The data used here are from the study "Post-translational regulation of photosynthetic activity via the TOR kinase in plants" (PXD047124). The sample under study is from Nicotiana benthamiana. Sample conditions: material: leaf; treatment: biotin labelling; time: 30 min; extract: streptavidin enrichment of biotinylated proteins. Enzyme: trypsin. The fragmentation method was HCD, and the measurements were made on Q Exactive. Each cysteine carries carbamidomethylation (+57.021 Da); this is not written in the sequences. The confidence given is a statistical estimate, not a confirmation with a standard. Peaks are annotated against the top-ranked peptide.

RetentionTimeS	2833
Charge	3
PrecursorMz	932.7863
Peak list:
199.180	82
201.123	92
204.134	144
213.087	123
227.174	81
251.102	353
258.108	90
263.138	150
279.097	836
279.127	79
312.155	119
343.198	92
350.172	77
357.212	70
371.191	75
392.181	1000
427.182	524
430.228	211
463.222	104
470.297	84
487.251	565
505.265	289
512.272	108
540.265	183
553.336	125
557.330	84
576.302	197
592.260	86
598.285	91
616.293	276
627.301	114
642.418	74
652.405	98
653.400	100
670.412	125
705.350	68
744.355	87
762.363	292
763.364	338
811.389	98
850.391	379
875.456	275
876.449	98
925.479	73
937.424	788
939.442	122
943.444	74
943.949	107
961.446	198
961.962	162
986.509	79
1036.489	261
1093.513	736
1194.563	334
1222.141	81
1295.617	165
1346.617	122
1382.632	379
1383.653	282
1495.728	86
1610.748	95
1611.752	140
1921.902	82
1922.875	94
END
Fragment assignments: internal LI-CO (199.180), internal IS (201.123), y2 (204.134), internal PD (213.087), internal LI (227.174), a2 (251.102), internal AEG (258.108), b2 (279.097), internal PDV (312.155), internal IAEG (371.191), b3 (392.181), internal PDVD (427.182), y4 (430.228), y5 (487.251), b4 (505.265), internal PDVDI (540.265), b5 (576.302), y6-H2O (598.285), y6 (616.293), internal PDVDIS (627.301), b6 (705.350), b7-H2O (744.355), b7 (762.363), y7 (763.364), y8 (850.391), b8 (875.456), y9 (937.424), y19++ (961.446), y10 (1036.489), y11 (1093.513), y12 (1194.563), y13 (1295.617), y14 (1382.632), y15 (1495.728), y16 (1610.748), y16 isotope (1611.752), y19 (1921.902)
Candidates: {"DYLIAEGLPDVDISTTGVSSFEGPEGK": "confident, 99%"}
Molecular formula: C123H190N28O46
Precursor mass error: -0.7 ppm
Bond coverage: 21 of 26
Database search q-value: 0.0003
Neutral mass: 2795.337 Da
Stretches of unproven order: D1-Y2, P9-V11, P24-E25, G26-K27